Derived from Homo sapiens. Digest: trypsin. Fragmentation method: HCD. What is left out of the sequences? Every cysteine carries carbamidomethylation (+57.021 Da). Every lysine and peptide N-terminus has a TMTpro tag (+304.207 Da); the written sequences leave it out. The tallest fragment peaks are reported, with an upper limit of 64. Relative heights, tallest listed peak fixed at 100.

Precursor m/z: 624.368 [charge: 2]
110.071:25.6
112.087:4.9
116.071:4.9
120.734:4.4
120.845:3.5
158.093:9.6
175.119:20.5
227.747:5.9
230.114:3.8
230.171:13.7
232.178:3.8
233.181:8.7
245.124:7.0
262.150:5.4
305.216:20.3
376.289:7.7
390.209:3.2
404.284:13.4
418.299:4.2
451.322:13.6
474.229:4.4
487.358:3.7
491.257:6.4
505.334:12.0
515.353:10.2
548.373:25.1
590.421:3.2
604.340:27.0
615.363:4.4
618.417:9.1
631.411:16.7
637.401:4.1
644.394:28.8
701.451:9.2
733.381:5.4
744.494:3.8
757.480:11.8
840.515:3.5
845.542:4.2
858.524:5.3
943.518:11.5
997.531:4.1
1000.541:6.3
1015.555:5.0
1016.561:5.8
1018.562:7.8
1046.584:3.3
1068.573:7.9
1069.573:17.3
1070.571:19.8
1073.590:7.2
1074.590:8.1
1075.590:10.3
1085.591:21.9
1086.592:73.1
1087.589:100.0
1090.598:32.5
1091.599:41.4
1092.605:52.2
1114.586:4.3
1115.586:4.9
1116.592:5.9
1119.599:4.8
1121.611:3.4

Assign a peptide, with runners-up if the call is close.
- PLELTQSR	99%

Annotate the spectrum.
b3 (644.394), y5 (604.340), y1 (175.119), whole tag (305.216), b4 (757.480), b2 (515.353), y1-NH3 (158.093), y2-NH3 (245.124), y4 (491.257), y2 (262.150), y6 (733.381), b5 (858.524), imm(R-NH3) (112.087), p-H2O^2+ (615.363), y4-NH3 (474.229), a2 (487.358), b5-H2O (840.515), y3 (390.209)